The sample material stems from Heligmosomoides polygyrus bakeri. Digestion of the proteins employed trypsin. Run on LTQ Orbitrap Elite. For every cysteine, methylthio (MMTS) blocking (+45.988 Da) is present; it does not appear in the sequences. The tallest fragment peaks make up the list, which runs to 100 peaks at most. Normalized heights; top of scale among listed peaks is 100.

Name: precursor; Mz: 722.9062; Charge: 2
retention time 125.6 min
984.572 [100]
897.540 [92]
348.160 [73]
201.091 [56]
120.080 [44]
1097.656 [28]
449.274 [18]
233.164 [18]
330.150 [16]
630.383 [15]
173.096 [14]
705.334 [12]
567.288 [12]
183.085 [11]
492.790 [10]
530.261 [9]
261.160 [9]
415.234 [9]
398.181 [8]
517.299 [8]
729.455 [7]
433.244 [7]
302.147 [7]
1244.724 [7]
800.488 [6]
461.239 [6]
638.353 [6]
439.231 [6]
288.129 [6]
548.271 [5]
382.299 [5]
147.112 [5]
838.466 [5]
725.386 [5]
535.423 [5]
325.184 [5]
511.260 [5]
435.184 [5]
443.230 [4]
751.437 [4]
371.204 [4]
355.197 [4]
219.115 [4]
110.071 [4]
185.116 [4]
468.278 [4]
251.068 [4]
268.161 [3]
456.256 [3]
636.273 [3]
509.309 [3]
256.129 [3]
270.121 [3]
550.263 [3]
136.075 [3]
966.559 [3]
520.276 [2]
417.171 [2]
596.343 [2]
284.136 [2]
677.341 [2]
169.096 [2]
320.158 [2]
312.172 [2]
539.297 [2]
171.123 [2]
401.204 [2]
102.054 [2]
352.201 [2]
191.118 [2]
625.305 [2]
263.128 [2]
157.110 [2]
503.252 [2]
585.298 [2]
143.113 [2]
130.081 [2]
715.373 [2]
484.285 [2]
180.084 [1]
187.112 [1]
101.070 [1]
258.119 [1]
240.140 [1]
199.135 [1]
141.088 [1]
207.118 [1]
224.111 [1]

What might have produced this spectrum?
EAFISPAVLQELK
Est. probability: 99%

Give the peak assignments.
101.07 immonium Q | 102.05 a1 | 120.08 immonium F | 147.11 y1 | 169.10 PA internal | 191.12 AF-28 internal | 219.12 AF internal | 233.16 FI-28 internal | 256.13 SPA internal | 261.16 FI internal | 320.16 a3 | 355.20 SPAV internal | 433.24 a4 | 443.23 b4-18 | 449.27 y8^2 | 461.24 b4 | 492.79 y9^2 | 509.31 PAVLQ internal | 517.30 y4 | 520.28 a5 | 530.26 b5-18 | 548.27 b5 | 630.38 y5 | 638.35 PAVLQE internal | 729.46 y6 | 800.49 y7 | 897.54 y8 | 966.56 y9-18 | 984.57 y9 | 1097.66 y10 | 1244.72 y11

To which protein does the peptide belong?
Mago nashi protein (HPBE_LOCUS14488, A0A3P8DGM9), residues 56 to 68.

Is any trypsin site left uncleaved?
No site was missed.

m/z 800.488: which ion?
mz=800.488; ion=y7; description=the last 7 residues (AVLQELK), charge 1+